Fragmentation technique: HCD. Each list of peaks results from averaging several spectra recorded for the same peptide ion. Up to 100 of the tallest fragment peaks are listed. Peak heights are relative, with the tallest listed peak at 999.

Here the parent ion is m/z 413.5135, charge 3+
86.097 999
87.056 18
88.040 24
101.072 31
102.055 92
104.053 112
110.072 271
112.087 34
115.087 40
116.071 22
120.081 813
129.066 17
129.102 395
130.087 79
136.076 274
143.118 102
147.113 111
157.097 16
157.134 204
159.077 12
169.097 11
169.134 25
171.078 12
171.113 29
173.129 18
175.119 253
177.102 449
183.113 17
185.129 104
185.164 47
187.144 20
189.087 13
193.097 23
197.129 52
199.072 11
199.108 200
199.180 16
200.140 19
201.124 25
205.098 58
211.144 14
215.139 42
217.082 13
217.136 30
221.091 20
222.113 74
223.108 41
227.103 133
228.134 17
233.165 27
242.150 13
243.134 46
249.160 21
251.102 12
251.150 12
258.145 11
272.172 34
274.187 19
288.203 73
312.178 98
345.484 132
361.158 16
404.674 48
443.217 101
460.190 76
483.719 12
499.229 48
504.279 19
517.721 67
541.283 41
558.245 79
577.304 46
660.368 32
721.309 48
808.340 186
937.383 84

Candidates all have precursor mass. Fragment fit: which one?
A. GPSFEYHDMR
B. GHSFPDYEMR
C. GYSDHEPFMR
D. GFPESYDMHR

D

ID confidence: firm
Explained peaks: 175.12 [y1], 312.18 [y2], 443.22 [y3], 222.11 [y3^2], 558.25 [y4], 721.31 [y5], 361.16 [y5^2], 808.34 [y6], 404.67 [y6^2], 937.38 [y7], 517.72 [y8^2], 345.48 [y8^3], 205.10 [b2], 460.19 [y7-H2O^2], 177.10 [a2], 189.09 [ES-CO internal], 199.07 [ES-H2O internal], 199.11 [PE-CO internal], 217.08 [ES internal], 223.11 [SY-CO internal], 227.10 [PE internal], 251.10 [SY internal], 88.04 [imm. D], 102.06 [imm. E], 104.05 [imm. M], 110.07 [imm. H], 112.09 [imm. R-NH3], 120.08 [imm. F], 136.08 [imm. Y]